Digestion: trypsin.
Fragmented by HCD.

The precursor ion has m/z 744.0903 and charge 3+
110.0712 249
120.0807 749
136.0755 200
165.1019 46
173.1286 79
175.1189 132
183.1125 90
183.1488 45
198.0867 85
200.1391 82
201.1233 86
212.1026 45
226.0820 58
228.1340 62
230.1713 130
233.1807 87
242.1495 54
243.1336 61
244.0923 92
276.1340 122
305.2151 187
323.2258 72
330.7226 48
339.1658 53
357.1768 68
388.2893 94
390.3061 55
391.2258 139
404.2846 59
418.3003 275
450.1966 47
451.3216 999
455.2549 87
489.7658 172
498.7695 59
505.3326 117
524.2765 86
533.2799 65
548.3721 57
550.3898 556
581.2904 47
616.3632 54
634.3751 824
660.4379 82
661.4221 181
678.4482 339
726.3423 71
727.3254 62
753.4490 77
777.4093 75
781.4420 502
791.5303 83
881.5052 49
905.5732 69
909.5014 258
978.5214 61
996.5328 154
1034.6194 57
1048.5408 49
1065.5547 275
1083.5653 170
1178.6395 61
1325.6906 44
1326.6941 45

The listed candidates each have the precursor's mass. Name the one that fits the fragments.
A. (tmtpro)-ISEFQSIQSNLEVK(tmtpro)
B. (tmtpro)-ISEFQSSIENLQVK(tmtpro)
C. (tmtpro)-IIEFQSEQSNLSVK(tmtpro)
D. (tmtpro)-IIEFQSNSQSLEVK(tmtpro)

(tmtpro)-ISEFQSSIENLQVK(tmtpro), labeled B. Number of matched b and y ions: 8 for A, 14 for B, 4 for C and 4 for D.

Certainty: confident, 99%
Peak annotations:
- y1, 451.3216
- y2, 550.3898
- y3, 678.4482
- y4, 791.5303
- y5, 905.5732
- y6, 1034.6194
- b1, 418.3003
- b2, 505.3326
- b3, 634.3751
- b4, 781.4420
- b5, 909.5014
- b6, 996.5328
- b7, 1083.5653
- b9, 1325.6906
- y3-H2O, 660.4379
- y3-NH3, 661.4221
- b3-H2O, 616.3632
- b6-H2O, 978.5214
- b7-H2O, 1065.5547
- b8-H2O, 1178.6395
- a1, 390.3061
- a4, 753.4490
- a5, 881.5052
- internal SI-CO, 173.1286
- internal SI-H2O, 183.1125
- internal NL-CO, 200.1391
- internal SI, 201.1233
- internal EN-H2O, 226.0820
- internal NL, 228.1340
- internal LQ, 242.1495
- internal IE, 243.1336
- internal EN, 244.0923
- internal FQ, 276.1340
- internal IEN-H2O, 339.1658
- internal IEN, 357.1768
- internal FQSS, 450.1966
- imm(F), 120.0807
- tag ion, 305.2151
- b9+i, 1326.6941